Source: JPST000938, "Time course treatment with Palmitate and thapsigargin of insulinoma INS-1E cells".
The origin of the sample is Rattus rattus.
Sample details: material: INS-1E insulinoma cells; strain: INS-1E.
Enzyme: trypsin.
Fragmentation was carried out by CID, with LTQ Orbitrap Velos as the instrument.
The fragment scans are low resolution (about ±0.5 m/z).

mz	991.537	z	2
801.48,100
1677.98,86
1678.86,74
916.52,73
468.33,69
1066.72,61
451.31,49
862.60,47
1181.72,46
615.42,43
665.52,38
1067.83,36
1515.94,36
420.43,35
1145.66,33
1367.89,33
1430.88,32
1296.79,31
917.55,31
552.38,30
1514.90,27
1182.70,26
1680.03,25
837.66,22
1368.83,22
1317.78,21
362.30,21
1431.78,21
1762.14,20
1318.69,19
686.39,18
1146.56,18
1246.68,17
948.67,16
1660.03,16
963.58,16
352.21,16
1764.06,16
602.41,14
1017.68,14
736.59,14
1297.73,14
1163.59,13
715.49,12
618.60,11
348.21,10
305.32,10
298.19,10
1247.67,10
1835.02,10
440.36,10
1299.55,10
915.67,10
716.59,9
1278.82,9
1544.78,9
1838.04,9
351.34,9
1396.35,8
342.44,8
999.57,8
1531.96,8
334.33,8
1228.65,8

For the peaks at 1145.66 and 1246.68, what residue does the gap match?
A residue mass of 101.05, that of threonine (T), matches the observed gap of 101.02.

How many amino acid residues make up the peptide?
12 residues long.

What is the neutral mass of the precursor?
Mass (neutral) 1981.059 Da, computed as (m/z − 1.00728) × 2.

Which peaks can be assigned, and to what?
a1 = 440.36, y1 = 451.31, b1 = 468.33, y2 = 552.38, b2 = 615.42, y3 = 665.52, b3 = 686.39, y4 = 736.59, b4 = 801.48, y5 = 837.66, b5 = 916.52, b5 13C = 917.55, y6-NH3 = 948.67, b6-H2O = 999.57, b6 = 1017.68, y7 = 1066.72, y7 13C = 1067.83, b7 = 1145.66, b7 13C = 1146.56, y8 = 1181.72, y8 13C = 1182.70, b8-H2O = 1228.65, b8 = 1246.68, b8 13C = 1247.67, y9-H2O = 1278.82, y9 = 1296.79, y9 13C = 1297.73, b9 = 1317.78, b9 13C = 1318.69, y10 = 1367.89, y10 13C = 1368.83, b10 = 1430.88, b10 13C = 1431.78, y11 = 1514.90, b11 = 1531.96

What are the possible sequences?
(+304.21)-YFADDTQTALTK(+304.21), near certain

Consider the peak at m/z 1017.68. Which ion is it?
What appears at m/z 1017.68 is b6, namely the first 6 residues (YFADDT), charge 1+.

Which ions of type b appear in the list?
b1, b2, b3, b4, b5, b6, b7, b8, b9, b10 and b11.